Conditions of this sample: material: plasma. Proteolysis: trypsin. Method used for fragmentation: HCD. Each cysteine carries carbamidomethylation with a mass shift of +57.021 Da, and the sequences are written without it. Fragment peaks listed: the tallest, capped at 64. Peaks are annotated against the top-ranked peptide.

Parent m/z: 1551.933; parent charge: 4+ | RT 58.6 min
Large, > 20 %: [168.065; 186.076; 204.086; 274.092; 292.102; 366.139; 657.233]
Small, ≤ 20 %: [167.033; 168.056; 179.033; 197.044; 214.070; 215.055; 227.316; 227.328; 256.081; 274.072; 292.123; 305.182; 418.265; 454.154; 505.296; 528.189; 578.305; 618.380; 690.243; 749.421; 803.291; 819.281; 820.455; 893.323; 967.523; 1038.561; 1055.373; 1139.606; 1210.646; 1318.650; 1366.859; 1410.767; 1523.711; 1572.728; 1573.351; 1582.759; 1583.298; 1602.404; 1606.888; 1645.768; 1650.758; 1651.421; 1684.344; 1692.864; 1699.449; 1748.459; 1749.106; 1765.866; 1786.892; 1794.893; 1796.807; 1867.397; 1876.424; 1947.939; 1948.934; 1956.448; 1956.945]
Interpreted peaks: HexNAc-2H2O = 168.07 | HexNAc-H2O = 186.08 | HexNAc = 204.09 | NeuAc-H2O = 274.09 | NeuAc = 292.10 | y3+ = 305.18 | HexHexNAc = 366.14 | y4+ = 418.27 | y5+ = 505.30 | Hex2HexNAc = 528.19 | b5+ = 578.31 | y6+ = 618.38 | HexHexNAcNeuAc = 657.23 | y7+ = 749.42 | y8+ = 820.46 | y9+ = 967.52 | y10+ = 1038.56 | y11+ = 1139.61 | y12+ = 1210.65 | y14+ = 1410.77 | y16+ = 1606.89 | Y1++ = 1692.86 | Y4++ = 1956.45 | Y4++ 13C = 1956.95
Top candidate: QLAHQSNSTNIFFSPVSIATAFAMLSLGTK with an N-glycan of about 3023 Da, composition not settled
Probability correct: 0.90
Observed mass: 6203.703 Da